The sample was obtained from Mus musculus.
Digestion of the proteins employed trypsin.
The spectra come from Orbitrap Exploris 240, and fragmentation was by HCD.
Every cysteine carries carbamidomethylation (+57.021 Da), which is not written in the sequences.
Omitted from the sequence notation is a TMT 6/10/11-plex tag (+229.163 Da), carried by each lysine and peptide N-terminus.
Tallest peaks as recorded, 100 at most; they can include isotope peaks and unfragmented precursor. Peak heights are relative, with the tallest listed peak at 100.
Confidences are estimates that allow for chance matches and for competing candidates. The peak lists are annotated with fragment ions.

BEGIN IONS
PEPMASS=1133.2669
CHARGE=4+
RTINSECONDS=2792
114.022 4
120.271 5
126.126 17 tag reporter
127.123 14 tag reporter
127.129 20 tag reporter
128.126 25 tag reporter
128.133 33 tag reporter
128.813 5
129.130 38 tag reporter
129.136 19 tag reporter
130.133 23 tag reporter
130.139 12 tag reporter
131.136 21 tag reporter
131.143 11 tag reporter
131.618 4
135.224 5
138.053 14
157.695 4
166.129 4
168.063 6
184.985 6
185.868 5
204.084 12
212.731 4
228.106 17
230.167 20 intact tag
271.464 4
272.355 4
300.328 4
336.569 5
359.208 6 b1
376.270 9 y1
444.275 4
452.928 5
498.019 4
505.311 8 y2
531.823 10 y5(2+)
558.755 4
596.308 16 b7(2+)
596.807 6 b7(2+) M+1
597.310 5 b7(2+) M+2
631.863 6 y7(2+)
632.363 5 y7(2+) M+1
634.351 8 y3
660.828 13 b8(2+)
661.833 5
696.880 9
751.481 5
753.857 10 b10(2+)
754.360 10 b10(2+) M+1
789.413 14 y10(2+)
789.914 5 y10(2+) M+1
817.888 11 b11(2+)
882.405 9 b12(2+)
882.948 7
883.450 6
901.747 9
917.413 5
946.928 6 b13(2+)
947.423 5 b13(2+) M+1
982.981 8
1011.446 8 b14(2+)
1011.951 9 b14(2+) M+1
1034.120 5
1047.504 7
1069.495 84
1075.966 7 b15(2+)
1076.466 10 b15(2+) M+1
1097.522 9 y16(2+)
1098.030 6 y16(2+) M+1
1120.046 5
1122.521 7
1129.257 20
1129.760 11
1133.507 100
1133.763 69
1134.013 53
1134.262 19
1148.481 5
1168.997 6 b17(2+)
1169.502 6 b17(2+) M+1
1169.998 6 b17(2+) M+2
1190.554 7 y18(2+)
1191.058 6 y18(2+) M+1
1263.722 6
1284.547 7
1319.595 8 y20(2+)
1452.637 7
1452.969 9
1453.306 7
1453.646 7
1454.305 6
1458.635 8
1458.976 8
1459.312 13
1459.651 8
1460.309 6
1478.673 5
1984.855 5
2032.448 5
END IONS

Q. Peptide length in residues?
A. Its length is 33 residues.

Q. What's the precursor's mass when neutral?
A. (m/z − 1.00728) × 4 = 4529.038 Da.

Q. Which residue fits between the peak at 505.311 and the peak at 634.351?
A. It works out to 129.040, which fits glutamate (E) (residue mass 129.043).

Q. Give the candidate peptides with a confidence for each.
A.
#1 EGSSEKDEGEQEEEEGETEAEGEGEEAEAKEEK | 99%